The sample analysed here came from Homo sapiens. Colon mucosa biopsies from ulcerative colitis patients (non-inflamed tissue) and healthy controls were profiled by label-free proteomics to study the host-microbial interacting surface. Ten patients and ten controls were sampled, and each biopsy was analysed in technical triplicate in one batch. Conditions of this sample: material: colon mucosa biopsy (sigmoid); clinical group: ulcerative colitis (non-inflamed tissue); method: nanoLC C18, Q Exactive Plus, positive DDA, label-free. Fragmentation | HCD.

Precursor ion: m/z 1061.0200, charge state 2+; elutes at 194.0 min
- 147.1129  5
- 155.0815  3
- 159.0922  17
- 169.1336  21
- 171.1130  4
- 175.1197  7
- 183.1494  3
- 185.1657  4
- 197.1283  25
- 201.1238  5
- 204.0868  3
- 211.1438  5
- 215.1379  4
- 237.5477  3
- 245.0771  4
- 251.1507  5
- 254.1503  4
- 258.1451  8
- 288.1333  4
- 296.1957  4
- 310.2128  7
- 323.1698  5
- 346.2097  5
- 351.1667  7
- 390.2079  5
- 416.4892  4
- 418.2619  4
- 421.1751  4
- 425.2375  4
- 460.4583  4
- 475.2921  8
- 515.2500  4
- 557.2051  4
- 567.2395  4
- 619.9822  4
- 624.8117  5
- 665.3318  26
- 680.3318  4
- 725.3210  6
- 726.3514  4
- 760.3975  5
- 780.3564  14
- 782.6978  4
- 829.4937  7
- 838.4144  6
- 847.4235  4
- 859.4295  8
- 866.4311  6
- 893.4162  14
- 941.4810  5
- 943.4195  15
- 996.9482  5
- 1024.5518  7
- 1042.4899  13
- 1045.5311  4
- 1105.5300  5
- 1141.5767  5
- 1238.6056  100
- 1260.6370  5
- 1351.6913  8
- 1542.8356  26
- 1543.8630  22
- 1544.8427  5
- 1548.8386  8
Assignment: WTDNGPVIPVVYDFGDAQK
ID confidence: 99%
Alternative assignments: none in contention
Chemical formula: C98H141N23O30; Precursor error: +1.9 ppm; Backbone bonds with an ion: 9 of 18; Source protein: Intelectin-1 (ITLN1, Q8WWA0); Species: Homo sapiens; Neutral mass: 2120.025 Da; Order taken from the database: W1-T2, D3-V7, P9-V10, F14-D16, A17-Q18
Annotated peaks: y1 = 147.1129 | imm. W = 159.0922 | int GPV = 254.1503 | y2-NH3 = 258.1451 | b2 = 288.1333 | int PVV = 296.1957 | int PVI = 310.2128 | y3 = 346.2097 | b5-NH3 = 557.2051 | y6 = 665.3318 | y7 = 780.3564 | y8 = 943.4195 | y9 = 1042.4899 | y11 = 1238.6056 | y12 = 1351.6913